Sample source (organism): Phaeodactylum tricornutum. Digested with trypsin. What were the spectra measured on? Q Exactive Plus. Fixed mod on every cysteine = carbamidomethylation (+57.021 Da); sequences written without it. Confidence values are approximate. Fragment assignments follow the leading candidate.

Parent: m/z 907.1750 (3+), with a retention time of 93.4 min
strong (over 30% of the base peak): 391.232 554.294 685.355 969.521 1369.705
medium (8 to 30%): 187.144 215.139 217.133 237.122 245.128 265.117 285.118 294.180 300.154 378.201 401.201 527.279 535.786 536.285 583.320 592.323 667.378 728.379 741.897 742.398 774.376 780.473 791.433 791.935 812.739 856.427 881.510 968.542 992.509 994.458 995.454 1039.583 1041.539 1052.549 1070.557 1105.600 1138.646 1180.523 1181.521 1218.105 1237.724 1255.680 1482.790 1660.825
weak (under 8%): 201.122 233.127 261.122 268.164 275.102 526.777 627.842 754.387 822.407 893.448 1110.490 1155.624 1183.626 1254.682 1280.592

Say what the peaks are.
294.180 y(2), 391.232 y(3), 554.294 y(4), 667.378 y(5), 881.510 y(7), 968.542 y(8), 1039.583 y(9), 1138.646 y(10), 1237.724 y(11), 265.117 b(2), 378.201 b(3), 856.427 b(7), 969.521 b(8), 1070.557 b(9), 535.786 b(9)^2, 592.323 b(10)^2, 1254.682 b(11), 627.842 b(11)^2, 1369.705 b(12), 685.355 b(12)^2, 1482.790 b(13), 741.897 b(13)^2, 791.433 b(14)^2, 536.285 y(4)-H2O, 1052.549 b(9)-H2O, 526.777 b(9)-H2O^2, 583.320 b(10)-H2O^2, 237.122 a(2), 187.144 int IT-CO, 215.139 int IT, 217.133 int PF-CO, 233.127 int YP-CO, 245.128 int PF, 261.122 int YP, 300.154 int LAD, 401.201 int TLAD, 742.398 b(13)^2+i, 791.935 b(14)^2+i, 1255.680 b(11)+i

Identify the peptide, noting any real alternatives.
TYLVNHQITLADIVVASTLLYPFK
Confidence in the match: confident, 99%

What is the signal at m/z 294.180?
m/z 294.180 is due to y(2), that is, the last 2 residues (FK), charge 1+.